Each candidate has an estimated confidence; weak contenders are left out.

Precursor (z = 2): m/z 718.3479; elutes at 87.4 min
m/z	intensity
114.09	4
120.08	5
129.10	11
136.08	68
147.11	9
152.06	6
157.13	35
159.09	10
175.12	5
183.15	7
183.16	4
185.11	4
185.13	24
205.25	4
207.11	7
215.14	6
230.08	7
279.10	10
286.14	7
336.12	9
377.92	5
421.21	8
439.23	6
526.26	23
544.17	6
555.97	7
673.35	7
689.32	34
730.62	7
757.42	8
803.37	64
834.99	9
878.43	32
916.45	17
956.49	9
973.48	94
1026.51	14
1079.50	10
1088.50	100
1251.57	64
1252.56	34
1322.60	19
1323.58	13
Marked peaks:
175.12 y1 +R
439.23 y3 +TY
526.26 y4 +S
689.32 y5 +Y
803.37 y6 +N
916.45 y7 +L
973.48 y8 +G
1088.50 y9 +D
1251.57 y10 +Y
1322.60 y11 +A
185.13 b2 +LA
157.13 a2
279.10 internal YD
286.14 internal DGL
336.12 internal YDG
136.08 imm Y
Putative peptide: LAYDGLNYSTYR [99%]
Modifications: none; Error: +2.3 ppm; Matched intensity: 70%; Bond coverage: 10 of 11; Precursor neutral mass: 1434.681 Da; Stretches of unproven order: T10-Y11

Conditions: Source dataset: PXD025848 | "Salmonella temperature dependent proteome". Sample from Salmonella enterica subsp. enterica serovar Typhimurium str. 14028S. The study examines how Salmonella Typhimurium adapts its proteome to growth outside the host, combining nutrient-rich (LB) or minimal (PCN) medium with growth temperatures from 8 °C to 37 °C. Whole-cell lysates of wild-type cultures at late-log phase were analysed by label-free quantification, with three biological replicates per condition. Each lower temperature was compared with 37 °C in the same medium. Experimental condition: strain: 14028s (NCTC 12023); genotype: wild type; material: whole cell lysate; treatment: growth temperature 20 °C; medium: LB medium. Cleavage enzyme: trypsin. Measured on Q Exactive.